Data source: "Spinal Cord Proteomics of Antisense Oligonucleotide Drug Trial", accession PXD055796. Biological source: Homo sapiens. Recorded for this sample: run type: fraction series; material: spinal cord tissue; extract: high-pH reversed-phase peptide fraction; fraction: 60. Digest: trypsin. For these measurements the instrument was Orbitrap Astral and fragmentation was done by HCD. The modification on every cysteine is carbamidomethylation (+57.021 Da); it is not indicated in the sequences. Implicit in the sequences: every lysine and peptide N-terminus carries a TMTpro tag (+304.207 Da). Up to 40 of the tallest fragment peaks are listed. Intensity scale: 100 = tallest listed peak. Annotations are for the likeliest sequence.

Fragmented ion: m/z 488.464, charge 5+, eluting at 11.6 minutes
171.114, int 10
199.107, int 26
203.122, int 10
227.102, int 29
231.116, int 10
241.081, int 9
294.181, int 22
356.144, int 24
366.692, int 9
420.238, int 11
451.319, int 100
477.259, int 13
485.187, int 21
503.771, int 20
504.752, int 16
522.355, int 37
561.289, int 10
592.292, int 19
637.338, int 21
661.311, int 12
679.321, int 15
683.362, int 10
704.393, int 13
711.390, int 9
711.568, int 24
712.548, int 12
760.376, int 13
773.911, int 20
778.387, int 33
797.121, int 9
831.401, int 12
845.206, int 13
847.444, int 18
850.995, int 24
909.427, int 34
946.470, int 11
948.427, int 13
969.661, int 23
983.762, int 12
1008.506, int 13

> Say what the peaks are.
{"int(PT-CO)": 171.114, "int(PT)": 199.107, "int(VM-CO)": 203.122, "int(PE)": 227.102, "int(VM)": 231.116, "int(PEE)": 356.144, "b1": 420.238, "y1": 451.319, "b2": 477.259, "int(PEEE)": 485.187, "y6++": 503.771, "y2": 522.355, "b3": 592.292, "b4-H2O": 661.311, "b4": 679.321, "b5-H2O": 760.376, "b5": 778.387, "b6": 909.427}

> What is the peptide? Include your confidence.
DGDSVMVLPTIPEEEAK - very strong, 99%

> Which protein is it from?
Peroxiredoxin-6 (PRDX6, P30041), residues 183 to 199.

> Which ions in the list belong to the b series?
b1, b2, b3, b4, b5 and b6.

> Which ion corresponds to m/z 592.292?
The peak at m/z 592.292 belongs to b3, i.e. the first 3 residues (DGD), charge 1+.